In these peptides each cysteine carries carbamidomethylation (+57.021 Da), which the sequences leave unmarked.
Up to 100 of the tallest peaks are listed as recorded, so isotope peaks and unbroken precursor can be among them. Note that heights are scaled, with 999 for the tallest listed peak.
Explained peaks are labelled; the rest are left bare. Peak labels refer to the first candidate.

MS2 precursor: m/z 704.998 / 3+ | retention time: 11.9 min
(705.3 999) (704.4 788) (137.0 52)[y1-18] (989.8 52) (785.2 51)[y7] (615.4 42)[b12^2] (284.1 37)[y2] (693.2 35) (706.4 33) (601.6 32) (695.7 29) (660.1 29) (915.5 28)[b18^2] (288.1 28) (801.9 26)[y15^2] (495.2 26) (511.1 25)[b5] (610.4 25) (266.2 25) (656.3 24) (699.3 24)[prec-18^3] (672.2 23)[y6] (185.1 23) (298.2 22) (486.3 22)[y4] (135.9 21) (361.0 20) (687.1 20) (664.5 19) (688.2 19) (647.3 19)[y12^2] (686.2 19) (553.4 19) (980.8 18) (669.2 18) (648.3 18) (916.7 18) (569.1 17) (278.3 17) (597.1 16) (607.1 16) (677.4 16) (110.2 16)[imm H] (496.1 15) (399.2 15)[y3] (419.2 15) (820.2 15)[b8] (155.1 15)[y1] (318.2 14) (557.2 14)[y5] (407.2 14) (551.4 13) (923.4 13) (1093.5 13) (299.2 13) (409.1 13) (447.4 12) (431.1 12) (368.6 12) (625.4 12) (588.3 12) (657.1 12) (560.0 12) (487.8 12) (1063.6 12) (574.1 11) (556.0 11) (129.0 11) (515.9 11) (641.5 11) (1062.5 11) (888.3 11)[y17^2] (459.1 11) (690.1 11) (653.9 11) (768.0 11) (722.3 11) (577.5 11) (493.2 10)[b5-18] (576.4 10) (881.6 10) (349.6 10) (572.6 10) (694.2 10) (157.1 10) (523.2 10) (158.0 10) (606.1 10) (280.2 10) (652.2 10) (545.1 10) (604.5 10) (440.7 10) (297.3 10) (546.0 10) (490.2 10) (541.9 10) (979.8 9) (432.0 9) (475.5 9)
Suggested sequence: K(+8.01)SDTAGHDSANHVIDASDEK(+8.01) [99%]
PTMs: a heavy SILAC label on K1 and a heavy SILAC label on K20
Bond coverage: 11 of 19
Organism: Saccharomyces cerevisiae
Order not fixed by the main ion series: K1-D3, T4-A5, G6-D8, S9-H12

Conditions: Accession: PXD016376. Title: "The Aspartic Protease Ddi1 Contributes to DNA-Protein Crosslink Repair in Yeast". Source species: Saccharomyces cerevisiae. The study asks whether the conserved aspartic protease Ddi1 helps repair DNA-protein crosslinks in budding yeast. Chromatin from yeast lacking WSS1 and DDI1, complemented with either wild-type DDI1 or the protease-dead ddi1-D220A and treated with hydroxyurea, was compared by SILAC proteomics. Sample conditions: material: chromatin fraction. Proteins were subjected to digestion with trypsin. Setup: Orbitrap Fusion, HCD. Fragments were measured at unit resolution, so match them within 0.5 m/z.